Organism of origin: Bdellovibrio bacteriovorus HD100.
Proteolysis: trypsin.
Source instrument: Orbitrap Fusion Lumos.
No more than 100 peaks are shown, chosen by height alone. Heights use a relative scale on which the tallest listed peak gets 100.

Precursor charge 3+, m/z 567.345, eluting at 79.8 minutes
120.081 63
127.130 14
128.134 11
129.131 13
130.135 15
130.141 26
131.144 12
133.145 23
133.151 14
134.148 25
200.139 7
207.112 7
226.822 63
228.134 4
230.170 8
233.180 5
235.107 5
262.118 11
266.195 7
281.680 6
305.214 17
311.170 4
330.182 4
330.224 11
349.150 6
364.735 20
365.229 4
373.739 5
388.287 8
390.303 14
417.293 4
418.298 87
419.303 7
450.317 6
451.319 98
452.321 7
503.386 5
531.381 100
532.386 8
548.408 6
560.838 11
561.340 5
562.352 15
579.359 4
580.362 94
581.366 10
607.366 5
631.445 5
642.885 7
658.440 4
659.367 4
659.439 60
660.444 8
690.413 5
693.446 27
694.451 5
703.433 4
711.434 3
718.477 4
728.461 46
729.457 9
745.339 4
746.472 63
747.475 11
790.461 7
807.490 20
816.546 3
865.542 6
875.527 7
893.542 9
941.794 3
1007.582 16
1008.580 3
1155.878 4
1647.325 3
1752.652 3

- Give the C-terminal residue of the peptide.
  Lysine (K).

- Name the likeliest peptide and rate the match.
  (tmtpro)-IIQSFNLEK(tmtpro)
Probability correct: 99%
Other possibilities: none found

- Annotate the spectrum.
  451.319 = y1+; 580.362 = y2+; 693.446 = y3+; 807.490 = y4+; 418.298 = b1+; 531.381 = b2+; 659.439 = b3+; 746.472 = b4+; 893.542 = b5+; 1007.582 = b6+; 562.352 = y2-H2O+; 281.680 = y2-H2O++; 790.461 = y4-NH3+; 728.461 = b4-H2O+; 875.527 = b5-H2O+; 390.303 = a1+; 503.386 = a2+; 631.445 = a3+; 718.477 = a4+; 865.542 = a5+; 200.139 = internal-NL-CO; 207.112 = internal-SF-CO; 228.134 = internal-NL; 235.107 = internal-SF; 262.118 = internal-FN; 349.150 = internal-SFN; 120.081 = Imm-F; 305.214 = whole tag; 127.130 = tag reporter; 128.134 = tag reporter; 129.131 = tag reporter; 130.135 = tag reporter; 130.141 = tag reporter; 131.144 = tag reporter; 133.145 = tag reporter; 133.151 = tag reporter; 134.148 = tag reporter; 419.303 = b1+ isotope; 452.321 = y1+ isotope; 532.386 = b2+ isotope; 581.366 = y2+ isotope; 660.444 = b3+ isotope; 694.451 = y3+ isotope; 747.475 = b4+ isotope; 1008.580 = b6+ isotope

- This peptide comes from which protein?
  ABC transporter, nucleotide binding/ATPase protein (ygaD, Q6MRD0), residues 209 to 217.

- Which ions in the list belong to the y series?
  y1, y2, y3 and y4.

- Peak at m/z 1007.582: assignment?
  The ion at m/z 1007.582 is b6+, corresponding to the first 6 residues (IIQSFN), charge 1+.